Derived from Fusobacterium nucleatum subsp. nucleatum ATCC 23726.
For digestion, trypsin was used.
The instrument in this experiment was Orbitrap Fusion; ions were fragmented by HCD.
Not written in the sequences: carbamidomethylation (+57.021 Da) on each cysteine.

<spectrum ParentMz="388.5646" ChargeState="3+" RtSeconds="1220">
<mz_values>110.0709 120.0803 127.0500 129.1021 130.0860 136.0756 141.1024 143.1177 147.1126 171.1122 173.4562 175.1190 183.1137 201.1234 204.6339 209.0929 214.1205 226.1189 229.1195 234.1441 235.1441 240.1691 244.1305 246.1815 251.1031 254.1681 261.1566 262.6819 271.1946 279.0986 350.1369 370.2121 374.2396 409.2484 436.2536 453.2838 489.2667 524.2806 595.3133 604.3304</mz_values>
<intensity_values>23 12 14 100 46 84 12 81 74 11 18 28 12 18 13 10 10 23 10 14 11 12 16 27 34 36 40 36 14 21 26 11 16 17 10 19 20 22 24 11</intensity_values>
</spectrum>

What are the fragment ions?
* 129.1021 = b2²⁺
* 130.0860 = y1-NH3
* 136.0756 = Y immonium
* 143.1177 = internal VA-CO
* 147.1126 = y1
* 171.1122 = internal VA
* 214.1205 = internal VN
* 240.1691 = b2-NH3
* 246.1815 = y2
* 251.1031 = internal DY-CO
* 279.0986 = internal DY
* 350.1369 = internal ADY
* 409.2484 = y3
* 453.2838 = b4-NH3
* 524.2806 = y4
* 595.3133 = y5

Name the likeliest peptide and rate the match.
#1 KKVNVADYVK | 99%

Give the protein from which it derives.
4-hydroxy-3-methylbut-2-enyl diphosphate reductase (ispH, Q8RI52), residues 599 to 608.